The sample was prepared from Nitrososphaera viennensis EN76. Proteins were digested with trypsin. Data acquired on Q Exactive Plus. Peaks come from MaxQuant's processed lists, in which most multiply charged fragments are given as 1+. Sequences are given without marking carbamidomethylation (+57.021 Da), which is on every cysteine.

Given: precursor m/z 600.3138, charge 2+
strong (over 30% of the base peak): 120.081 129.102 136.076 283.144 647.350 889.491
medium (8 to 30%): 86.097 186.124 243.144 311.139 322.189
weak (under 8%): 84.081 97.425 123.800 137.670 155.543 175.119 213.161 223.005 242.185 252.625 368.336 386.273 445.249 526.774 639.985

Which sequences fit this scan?
FYGGKPVEFR
Confidence in the match: 99%

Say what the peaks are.
175.119 (y1) | 322.189 (y2) | 647.350 (y5) | 889.491 (y8) | 445.249 (y8^2) | 526.774 (y9^2) | 311.139 (b2) | 283.144 (a2) | 186.124 (int GK) | 243.144 (int GGK) | 84.081 (K-NH3 immonium) | 120.081 (F immonium) | 136.076 (Y immonium)

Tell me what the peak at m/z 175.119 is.
m/z 175.119 is assigned as y1, that is, the last residue (R), charge 1+.

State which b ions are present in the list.
b2.

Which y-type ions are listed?
y1, y2, y5, y8 and y9.

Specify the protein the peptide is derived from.
Aminotransferase (NVIE_027470, A0A060HKI3), residues 134 to 143.